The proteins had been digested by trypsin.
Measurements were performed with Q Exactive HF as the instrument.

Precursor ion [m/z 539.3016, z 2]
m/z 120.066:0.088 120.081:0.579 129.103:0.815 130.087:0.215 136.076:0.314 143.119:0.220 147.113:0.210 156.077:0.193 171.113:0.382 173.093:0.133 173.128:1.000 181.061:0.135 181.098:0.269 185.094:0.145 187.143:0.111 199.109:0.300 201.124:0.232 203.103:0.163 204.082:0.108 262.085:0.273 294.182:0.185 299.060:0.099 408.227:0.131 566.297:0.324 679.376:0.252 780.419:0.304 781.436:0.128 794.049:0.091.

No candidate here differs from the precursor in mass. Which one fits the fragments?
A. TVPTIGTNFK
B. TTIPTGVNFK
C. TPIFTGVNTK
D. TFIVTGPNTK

Selected: A, TVPTIGTNFK.

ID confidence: 0.99
Fragment assignments: 173.13 is a2, 129.10 is y1-H2O, 120.08 is Imm-F, 171.11 is int(IG), 566.30 is y5, 780.42 is y7, 199.11 is int(PT), 181.10 is int(PT-H2O), 679.38 is y6, 201.12 is b2, 143.12 is int(IG-CO), 130.09 is y1-NH3, 147.11 is y1, 294.18 is y2, 408.23 is y3